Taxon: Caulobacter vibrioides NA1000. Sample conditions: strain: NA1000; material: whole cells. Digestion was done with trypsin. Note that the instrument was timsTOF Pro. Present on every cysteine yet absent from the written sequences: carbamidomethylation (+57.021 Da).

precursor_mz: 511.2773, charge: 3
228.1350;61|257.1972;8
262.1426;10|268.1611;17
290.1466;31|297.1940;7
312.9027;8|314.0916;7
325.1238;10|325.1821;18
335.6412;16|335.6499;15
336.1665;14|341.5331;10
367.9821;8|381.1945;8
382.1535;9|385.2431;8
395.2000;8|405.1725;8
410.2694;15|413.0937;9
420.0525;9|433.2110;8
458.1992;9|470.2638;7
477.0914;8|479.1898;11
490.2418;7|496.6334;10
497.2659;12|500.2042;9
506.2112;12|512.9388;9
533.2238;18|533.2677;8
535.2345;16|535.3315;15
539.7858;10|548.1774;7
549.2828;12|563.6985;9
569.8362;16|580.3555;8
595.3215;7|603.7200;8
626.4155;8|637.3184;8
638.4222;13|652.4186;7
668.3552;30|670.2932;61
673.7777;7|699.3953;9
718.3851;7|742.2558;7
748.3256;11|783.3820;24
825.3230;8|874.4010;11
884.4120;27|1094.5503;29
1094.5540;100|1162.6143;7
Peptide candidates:
1) PVAGLPITLHGADDR [99%]
Formula: C67H110N20O21 | Precursor mass error: -3.5 ppm | Explained intensity: 49% | Bonds covered: 11 of 14 | Protein: ABC transporter, periplasmic component (CCNA_02275, A0A0H3C9E9) | Residues: 188-202 | Taxon: Caulobacter vibrioides | Precursor neutral mass: 1530.810 Da
Annotated peaks: internal VAG (228.1350), b(3) (268.1611), y(2) (290.1466), a(4) (297.1940), b(4) (325.1821), y(6)^2 (335.6499), y(3) (405.1725), y(4)-H2O (458.1992), y(9)-H2O^2 (490.2418), y(5) (533.2238), b(6) (535.3315), y(11)-H2O^2 (595.3215), y(13)^2 (668.3552), y(6) (670.2932), y(7) (783.3820), y(8) (884.4120), y(10) (1094.5540)